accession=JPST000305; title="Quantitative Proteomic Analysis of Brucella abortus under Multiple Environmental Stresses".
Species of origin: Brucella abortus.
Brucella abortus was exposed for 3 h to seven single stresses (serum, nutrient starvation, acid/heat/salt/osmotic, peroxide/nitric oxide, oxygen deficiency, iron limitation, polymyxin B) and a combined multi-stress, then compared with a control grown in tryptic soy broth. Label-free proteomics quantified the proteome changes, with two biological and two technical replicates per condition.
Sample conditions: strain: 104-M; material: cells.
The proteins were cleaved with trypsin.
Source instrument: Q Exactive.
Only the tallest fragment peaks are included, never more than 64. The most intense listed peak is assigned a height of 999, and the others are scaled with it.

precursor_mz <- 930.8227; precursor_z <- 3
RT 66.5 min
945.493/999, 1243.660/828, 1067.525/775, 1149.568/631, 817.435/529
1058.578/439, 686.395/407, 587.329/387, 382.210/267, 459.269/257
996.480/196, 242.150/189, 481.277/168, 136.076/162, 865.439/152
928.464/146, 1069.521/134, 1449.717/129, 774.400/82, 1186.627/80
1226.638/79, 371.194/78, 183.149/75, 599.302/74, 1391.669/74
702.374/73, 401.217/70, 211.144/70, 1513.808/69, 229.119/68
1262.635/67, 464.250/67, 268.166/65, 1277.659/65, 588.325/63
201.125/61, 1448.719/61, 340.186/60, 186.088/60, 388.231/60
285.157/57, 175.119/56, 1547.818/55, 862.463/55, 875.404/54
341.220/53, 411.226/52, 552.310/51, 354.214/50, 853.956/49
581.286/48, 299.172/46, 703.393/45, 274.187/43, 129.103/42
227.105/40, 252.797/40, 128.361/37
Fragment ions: 175.119: y1 +R; 274.187: y2 +V; 388.231: y3 +N; 459.269: y4 +A; 587.329: y5 +Q; 686.395: y6 +V; 817.435: y7 +M; 945.493: y8 +Q; 1058.578: y9 +I; 1186.627: y10 +Q; 1243.660: y11 +G; 1513.808: y14 +GNV; 862.463: y16²⁺ +PL; 702.374: b6; 865.439: b7 +Y; 996.480: b8 +M; 1067.525: b9 +A; 1277.659: b11 +PL; 1448.719: b13 +GN; 1547.818: b14 +V; 774.400: b14²⁺; 928.464: y8-NH3; 1226.638: y11-NH3; 853.956: y16-NH3²⁺; 183.149: internal PL-CO; 186.088: internal GQ; 211.144: internal PL; 227.105: internal PE; 242.150: internal QI; 268.166: internal PLG; 285.157: internal LGN; 299.172: internal GQI; 340.186: internal PEI; 382.210: internal PLGN; 411.226: internal PEIA; 481.277: internal PLGNV; 136.076: imm Y
Peptide: KPEIAYYMAPLGNVGQIQMVQANVR
Match probability: 0.99
Modifications: none
Theoretical neutral mass: 2789.4357 Da
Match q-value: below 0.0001
Taxon: Brucella abortus
Observed mass: 2789.446 Da